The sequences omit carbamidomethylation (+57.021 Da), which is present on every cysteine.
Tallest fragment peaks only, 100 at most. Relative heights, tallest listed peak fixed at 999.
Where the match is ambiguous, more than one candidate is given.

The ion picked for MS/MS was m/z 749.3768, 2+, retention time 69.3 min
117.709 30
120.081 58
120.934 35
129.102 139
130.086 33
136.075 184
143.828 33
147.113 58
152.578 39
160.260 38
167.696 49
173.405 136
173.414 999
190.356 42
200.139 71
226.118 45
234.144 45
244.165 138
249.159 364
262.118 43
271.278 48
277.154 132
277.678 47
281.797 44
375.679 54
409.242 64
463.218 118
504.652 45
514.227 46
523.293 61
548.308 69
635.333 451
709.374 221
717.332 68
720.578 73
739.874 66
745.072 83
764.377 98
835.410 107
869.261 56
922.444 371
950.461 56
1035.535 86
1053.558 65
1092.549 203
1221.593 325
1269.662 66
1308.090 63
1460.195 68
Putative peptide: YIEGLSAESNSISK (secure)
PTMs: none
Theoretical neutral mass: 1496.7359 Da
Precursor error: +2.1 ppm
Cleavages seen: 10 of 13
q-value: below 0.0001
Protein's organism: Homo sapiens
Residues whose order the peaks leave open: Y1-I2, N10-I12
Peak identities: 129.10 (y1-H2O), 130.09 (y1-NH3), 136.08 (Imm-Y), 147.11 (y1), 234.14 (y2), 249.16 (a2), 277.15 (b2), 463.22 (b4), 548.31 (y5), 635.33 (y6), 764.38 (y7), 835.41 (y8), 922.44 (y9), 1035.54 (y10), 1092.55 (y11), 1221.59 (y12)

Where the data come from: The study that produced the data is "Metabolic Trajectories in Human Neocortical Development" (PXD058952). Organism(s): Homo sapiens. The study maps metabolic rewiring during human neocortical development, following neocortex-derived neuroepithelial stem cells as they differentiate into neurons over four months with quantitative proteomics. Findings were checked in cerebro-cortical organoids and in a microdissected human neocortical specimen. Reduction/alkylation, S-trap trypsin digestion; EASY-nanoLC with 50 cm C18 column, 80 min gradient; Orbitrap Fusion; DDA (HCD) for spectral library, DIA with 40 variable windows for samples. Digestion of the proteins employed trypsin. Recorded with HCD fragmentation (instrument: Orbitrap Fusion).